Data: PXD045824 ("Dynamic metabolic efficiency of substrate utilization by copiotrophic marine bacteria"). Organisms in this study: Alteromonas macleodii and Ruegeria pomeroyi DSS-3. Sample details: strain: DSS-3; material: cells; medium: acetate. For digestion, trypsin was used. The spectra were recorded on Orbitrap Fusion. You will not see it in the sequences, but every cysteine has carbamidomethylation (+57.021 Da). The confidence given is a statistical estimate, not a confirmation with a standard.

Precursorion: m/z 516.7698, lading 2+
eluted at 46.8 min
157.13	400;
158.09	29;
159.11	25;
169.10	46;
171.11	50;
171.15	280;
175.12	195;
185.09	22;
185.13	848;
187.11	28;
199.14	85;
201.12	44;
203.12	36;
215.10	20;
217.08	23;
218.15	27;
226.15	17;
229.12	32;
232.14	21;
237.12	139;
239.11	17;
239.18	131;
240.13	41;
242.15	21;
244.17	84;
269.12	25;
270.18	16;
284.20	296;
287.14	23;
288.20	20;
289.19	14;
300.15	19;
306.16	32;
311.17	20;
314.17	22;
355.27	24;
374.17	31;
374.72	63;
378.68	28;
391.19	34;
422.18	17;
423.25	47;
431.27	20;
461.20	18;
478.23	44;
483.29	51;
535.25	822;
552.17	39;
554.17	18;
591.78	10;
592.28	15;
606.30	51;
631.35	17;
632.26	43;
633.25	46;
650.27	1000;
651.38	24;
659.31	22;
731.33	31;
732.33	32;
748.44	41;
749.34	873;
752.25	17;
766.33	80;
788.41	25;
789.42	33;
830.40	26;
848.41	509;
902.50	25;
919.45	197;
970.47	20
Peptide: LAVVDGSSER 99%
PTMs: none
Error: +0.3 ppm
Explained intensity: 79%
Bonds covered: 8 of 9
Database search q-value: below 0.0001
Measured neutral mass: 1031.525 Da
Residues whose order the peaks leave open: S8-E9
Fragment matches: a2 at 157.13; y1-NH3 at 158.09; internal AV at 171.11; internal VV-CO at 171.15; y1 at 175.12; b2 at 185.13; internal VD-CO at 187.11; internal VV at 199.14; internal VD at 215.10; internal SE at 217.08; internal AVV at 270.18; b3 at 284.20; y2-NH3 at 287.14; internal VVD at 314.17; y3-NH3 at 374.17; y3 at 391.19; y4-NH3 at 461.20; y4 at 478.23; y5 at 535.25; y6-H2O at 632.26; y6-NH3 at 633.25; y6 at 650.27; y7-H2O at 731.33; y7 at 749.34; y8-H2O at 830.40; y8 at 848.41; y9 at 919.45